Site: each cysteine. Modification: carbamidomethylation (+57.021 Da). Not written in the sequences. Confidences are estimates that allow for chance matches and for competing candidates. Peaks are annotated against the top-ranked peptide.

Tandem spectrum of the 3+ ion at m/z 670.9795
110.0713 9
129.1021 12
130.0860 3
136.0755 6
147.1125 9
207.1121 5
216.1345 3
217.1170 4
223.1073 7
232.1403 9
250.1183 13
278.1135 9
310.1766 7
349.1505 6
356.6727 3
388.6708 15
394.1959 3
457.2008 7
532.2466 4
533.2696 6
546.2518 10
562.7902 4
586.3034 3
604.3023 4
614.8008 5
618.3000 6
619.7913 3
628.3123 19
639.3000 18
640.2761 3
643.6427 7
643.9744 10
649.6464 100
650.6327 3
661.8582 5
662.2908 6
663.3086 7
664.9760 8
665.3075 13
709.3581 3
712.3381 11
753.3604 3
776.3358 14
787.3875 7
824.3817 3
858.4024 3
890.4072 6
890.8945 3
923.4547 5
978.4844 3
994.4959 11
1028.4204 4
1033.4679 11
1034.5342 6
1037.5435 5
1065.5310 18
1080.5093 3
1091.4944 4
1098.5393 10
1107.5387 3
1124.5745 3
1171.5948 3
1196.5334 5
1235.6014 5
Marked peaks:
232.1403 y2 +GR
532.2466 y6
776.3358 y8 +PM[+15.9949]
388.6708 y8++
457.2008 y9++ +H
1028.4204 y10 +D
787.3875 b7
394.1959 b7++
1098.5393 b10 +PVD
1235.6014 b11 +H
618.3000 b11++
712.3381 y8-CH4SO
356.6727 y8-CH4SO++
1034.5342 b10-CH4SO
1171.5948 b11-CH4SO
649.6464 precursor-CH4SO+++
664.9760 precursor-H2O+++
665.3075 precursor-NH3+++
110.0713 Imm-H
Putative peptide: NRGVVM[+15.9949]NPVDHPM[+15.9949]GGGEGR
Match confidence: fairly high, 90%
Competing matches: none
PTMs: oxidation on M6 and oxidation on M13
Molecular formula: C80H131N29O28S2
Error: +0.3 ppm
Order not shown by the fragments: N1-N7, P8-V9, P12-M13, G14-E17, G18-R19

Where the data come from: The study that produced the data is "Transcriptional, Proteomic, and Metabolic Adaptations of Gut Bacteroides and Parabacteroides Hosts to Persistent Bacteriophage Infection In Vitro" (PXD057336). Enzyme: trypsin. Acquisition: HCD on Orbitrap Exploris 480.